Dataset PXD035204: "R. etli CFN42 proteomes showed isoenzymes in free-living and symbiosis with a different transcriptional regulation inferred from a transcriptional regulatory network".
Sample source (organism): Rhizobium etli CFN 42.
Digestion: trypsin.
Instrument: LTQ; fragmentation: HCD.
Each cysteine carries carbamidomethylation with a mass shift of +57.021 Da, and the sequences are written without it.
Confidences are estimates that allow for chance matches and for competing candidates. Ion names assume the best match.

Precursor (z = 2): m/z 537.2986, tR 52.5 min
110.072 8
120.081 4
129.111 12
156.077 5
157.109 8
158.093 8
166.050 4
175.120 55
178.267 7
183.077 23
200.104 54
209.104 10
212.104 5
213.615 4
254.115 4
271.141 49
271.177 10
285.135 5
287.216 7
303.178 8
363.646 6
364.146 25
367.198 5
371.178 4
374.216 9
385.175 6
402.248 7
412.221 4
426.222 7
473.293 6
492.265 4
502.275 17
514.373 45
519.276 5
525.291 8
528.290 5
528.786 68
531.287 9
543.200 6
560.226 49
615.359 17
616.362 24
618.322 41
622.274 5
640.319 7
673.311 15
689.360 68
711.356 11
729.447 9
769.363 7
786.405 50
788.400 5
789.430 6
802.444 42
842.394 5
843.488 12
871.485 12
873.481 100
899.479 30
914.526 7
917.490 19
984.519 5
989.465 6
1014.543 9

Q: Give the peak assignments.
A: [(175.12, "y1 +R"), (514.37, "y4 +ILL"), (789.43, "y6 +CD"), (917.49, "y7 +Q"), (560.23, "b4"), (673.31, "b5 +I"), (899.48, "b7 +LL"), (157.11, "y1-H2O"), (158.09, "y1-NH3"), (271.18, "y2-NH3"), (543.20, "b4-NH3"), (769.36, "b6-NH3"), (871.49, "a7"), (528.29, "prec-H2O^2"), (528.79, "prec-NH3^2")]

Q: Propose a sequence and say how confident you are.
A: RQCDILLR (0.99)
Looks chimeric with: AQALASEVAGR, 2+, precursor 536.79. Ions: b2 200.10, b3 271.14, y3 303.18, y4 402.25, y5 531.29, y6 618.32, y7 689.36, y8 802.44, y9 873.48